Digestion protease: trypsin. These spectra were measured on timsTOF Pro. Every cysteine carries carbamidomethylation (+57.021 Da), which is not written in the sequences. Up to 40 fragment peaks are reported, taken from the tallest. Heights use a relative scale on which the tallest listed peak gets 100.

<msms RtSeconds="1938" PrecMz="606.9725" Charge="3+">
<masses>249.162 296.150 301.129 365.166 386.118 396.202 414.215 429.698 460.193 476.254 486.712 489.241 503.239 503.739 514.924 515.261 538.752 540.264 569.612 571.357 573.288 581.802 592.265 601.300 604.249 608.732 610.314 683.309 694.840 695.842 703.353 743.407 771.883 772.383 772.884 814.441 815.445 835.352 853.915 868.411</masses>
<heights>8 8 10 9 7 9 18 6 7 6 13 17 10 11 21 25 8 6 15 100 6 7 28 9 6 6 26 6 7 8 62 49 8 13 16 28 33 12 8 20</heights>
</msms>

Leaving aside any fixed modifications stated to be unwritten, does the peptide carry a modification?
The answer is no.

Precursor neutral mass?
The calculation (m/z − 1.00728) × 3 returns 1817.896 Da.

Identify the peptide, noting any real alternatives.
LYHWGPNHAGDPVVTR
Estimated probability: 99%
Alternatives: none found

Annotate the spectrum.
571.357: y5
743.407: y7
814.441: y8
476.254: y9²⁺
581.802: y11²⁺
610.314: y12²⁺
703.353: y13²⁺
771.883: y14²⁺
514.924: y14³⁺
414.215: b3
868.411: b7
503.239: b8²⁺
538.752: b9²⁺
772.383: b14²⁺
573.288: y11-NH3²⁺
694.840: y13-NH3²⁺
396.202: b3-H2O
249.162: a2
601.300: p-NH3³⁺
301.129: int. YH
503.739: b8²⁺ iso1
515.261: y14³⁺ iso1
772.884: b14²⁺ iso1